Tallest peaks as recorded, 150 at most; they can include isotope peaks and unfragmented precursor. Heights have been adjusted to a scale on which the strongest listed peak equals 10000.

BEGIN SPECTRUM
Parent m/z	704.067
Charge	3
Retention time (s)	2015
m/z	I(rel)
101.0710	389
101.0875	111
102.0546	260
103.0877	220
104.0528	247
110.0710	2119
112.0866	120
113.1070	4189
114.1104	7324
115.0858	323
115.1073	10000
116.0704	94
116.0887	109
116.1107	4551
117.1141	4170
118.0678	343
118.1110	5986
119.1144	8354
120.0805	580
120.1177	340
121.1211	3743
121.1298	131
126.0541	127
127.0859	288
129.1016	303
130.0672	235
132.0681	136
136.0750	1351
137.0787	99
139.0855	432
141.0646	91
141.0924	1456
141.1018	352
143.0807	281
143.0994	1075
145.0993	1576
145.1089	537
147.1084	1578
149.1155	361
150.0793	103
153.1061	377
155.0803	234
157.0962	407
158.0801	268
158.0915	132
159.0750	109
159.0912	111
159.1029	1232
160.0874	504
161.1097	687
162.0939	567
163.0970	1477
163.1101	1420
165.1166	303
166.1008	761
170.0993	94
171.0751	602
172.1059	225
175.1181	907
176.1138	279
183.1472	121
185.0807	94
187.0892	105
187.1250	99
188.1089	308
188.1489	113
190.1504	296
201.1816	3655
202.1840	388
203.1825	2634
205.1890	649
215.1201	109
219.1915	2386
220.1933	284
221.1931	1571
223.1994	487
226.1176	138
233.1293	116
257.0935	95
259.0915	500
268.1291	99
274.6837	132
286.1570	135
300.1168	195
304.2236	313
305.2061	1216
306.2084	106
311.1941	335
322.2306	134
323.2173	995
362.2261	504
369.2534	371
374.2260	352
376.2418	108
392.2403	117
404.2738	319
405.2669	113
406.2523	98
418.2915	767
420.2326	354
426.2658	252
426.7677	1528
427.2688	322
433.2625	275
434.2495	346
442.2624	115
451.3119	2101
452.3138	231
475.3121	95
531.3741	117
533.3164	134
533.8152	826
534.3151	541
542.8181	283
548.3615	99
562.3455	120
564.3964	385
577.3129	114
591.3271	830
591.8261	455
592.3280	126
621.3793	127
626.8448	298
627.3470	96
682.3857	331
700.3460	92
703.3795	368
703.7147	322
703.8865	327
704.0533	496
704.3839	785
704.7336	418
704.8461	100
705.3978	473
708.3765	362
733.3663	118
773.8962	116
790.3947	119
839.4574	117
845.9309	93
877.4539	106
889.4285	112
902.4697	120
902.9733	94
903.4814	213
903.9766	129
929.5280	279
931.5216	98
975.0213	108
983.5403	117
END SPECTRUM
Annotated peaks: 451.3119 is y1+, 564.3964 is y2+, 929.5280 is y5+, 369.2534 is b1++, 426.7677 is b2++, 533.8152 is b4++, 591.3271 is b5++, 626.8448 is b6++, 708.3765 is b7++, 773.8962 is b8++, 104.0528 is imm M, 136.0750 is imm Y, 305.2061 is whole tag, 113.1070 is tag reporter, 114.1104 is tag reporter, 115.1073 is tag reporter, 116.1107 is tag reporter, 117.1141 is tag reporter, 118.1110 is tag reporter, 119.1144 is tag reporter, 120.1177 is tag reporter, 121.1211 is tag reporter, 137.0787 is imm Y 13C, 306.2084 is whole tag 13C, 427.2688 is b2++ 13C, 452.3138 is y1+ 13C, 534.3151 is b4++ 13C, 591.8261 is b5++ 13C, 592.3280 is b5++ 13C2, 627.3470 is b6++ 13C
Call: (itraq8)-K(itraq8)DVDN(deam)AYMIK(itraq8)
Reliability: 99%
Mods: an iTRAQ 8-plex tag on the N-terminus, an iTRAQ 8-plex tag on K1, deamidation on N5 and an iTRAQ 8-plex tag on K10
Elemental formula: C73[13C]21H156N21[15N]3O27S
Theoretical neutral mass: 2109.1908 Da
Intensity explained: 54%

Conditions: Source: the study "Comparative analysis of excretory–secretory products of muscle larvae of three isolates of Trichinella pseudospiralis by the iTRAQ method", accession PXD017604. The sample originates from Trichinella pseudospiralis. ES proteins digested enzymatically, labelled with iTRAQ (113/117 USA, 114/118 AUS, 115/119 RUS), pooled and fractionated; LC-MS/MS on Q Exactive. Sample details: material: excretory-secretory products of muscle larvae; time: muscle larva stage; isolates mixed: USA, Australia, Russia (2 channels each). Proteins were proteolysed with trypsin. Instrument of acquisition: Q Exactive.